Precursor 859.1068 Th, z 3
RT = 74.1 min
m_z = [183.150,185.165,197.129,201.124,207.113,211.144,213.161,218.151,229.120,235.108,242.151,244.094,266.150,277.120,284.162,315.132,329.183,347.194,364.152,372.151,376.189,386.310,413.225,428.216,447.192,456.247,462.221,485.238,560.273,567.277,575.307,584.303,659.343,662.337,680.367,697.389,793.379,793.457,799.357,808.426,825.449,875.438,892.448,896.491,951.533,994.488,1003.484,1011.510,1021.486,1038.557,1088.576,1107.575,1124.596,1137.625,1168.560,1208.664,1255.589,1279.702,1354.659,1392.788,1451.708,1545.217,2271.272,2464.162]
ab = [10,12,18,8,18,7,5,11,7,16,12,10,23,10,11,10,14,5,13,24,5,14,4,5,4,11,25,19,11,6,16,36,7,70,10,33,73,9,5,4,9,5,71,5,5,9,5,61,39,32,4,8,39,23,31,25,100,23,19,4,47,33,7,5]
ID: IVNEQIQADLPVSFEVMSLDEAK (prob. 0.99)
Modified residues: none
Matched intensity: 84%
Protein: Alanine--tRNA ligase (alaS, A0A0B7GYM9)
Location: 514-536
Interpreted peaks: int LP-CO at 183.15; a2 at 185.17; int PV at 197.13; y2-NH3 at 201.12; int SF-CO at 207.11; int LP at 211.14; b2 at 213.16; y2 at 218.15; int DL at 229.12; int SF at 235.11; int QI at 242.15; int NE at 244.09; int PVS-H2O at 266.15; int FE at 277.12; int PVS at 284.16; int QAD at 315.13; y3-H2O at 329.18; y3 at 347.19; int SFE at 364.15; int NEQ at 372.15; int FEV at 376.19; int IQAD at 428.22; int EVMS at 447.19; b4 at 456.25; y4 at 462.22; int NEQI at 485.24; int PVSFE at 560.27; b5-NH3 at 567.28; y5 at 575.31; b5 at 584.30; int PVSFEV at 659.34; y6 at 662.34; b6-NH3 at 680.37; b6 at 697.39; y7 at 793.38; b7-NH3 at 808.43; b7 at 825.45; y8 at 892.45; b8 at 896.49; b9-NH3 at 994.49; y9-H2O at 1003.48; b9 at 1011.51; y9 at 1021.49; b10-NH3 at 1107.58; b10 at 1124.60; y10 at 1168.56; y11 at 1255.59; y12 at 1354.66; y13 at 1451.71

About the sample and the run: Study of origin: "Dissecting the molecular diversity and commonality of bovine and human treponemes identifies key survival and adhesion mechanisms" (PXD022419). Experimental condition: organism: Treponema phagedenis; material: cell pellet. Protease for the digest: trypsin. Instrument for these spectra: Q Exactive.